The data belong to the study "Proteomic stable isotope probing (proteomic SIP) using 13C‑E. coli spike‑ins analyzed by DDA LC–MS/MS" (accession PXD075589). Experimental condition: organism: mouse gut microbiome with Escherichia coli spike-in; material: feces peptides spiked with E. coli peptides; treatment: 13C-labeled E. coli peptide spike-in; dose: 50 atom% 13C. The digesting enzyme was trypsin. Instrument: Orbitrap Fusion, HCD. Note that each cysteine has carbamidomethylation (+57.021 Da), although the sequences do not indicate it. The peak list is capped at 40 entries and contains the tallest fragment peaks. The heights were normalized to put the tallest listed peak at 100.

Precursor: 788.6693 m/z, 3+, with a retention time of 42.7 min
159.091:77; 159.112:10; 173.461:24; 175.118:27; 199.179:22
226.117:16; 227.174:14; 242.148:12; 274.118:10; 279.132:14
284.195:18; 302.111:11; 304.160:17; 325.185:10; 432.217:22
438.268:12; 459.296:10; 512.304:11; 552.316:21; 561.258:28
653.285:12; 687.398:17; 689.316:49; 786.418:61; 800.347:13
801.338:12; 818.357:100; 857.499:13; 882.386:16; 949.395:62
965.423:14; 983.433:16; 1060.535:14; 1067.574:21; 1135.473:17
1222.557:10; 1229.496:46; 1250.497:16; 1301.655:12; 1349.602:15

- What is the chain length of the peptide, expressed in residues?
  A total of 20 residues.

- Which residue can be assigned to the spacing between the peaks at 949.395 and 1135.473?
  Peak-to-peak difference 186.078; matches tryptophan (W), residue mass 186.079.

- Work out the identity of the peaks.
  * 175.118 = y1 +R
* 304.160 = y2 +E
* 432.217 = y3 +Q
* 561.258 = y4 +E
* 689.316 = y5 +Q
* 818.357 = y6 +E
* 949.395 = y7 +M
* 1135.473 = y8 +W
* 1250.497 = y9 +D
* 653.285 = b6
* 882.386 = b9 +GTA
* 983.433 = b10 +T
* 1229.496 = b12 +MD
* 800.347 = y6-H2O
* 801.338 = y6-NH3
* 965.423 = b10-H2O
* 274.118 = int. DW-CO
* 302.111 = int. DW
* 159.091 = imm W

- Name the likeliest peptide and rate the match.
  IGDTHEGTATMDWMEQEQER
Reliability: almost certain

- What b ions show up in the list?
  b6, b9, b10 and b12.

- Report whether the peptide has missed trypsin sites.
  None.

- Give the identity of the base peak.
  m/z 818.357 is assigned as y6, that is, the last 6 residues (EQEQER), charge 1+.

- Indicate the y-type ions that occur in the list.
  y1, y2, y3, y4, y5, y6, y7, y8 and y9.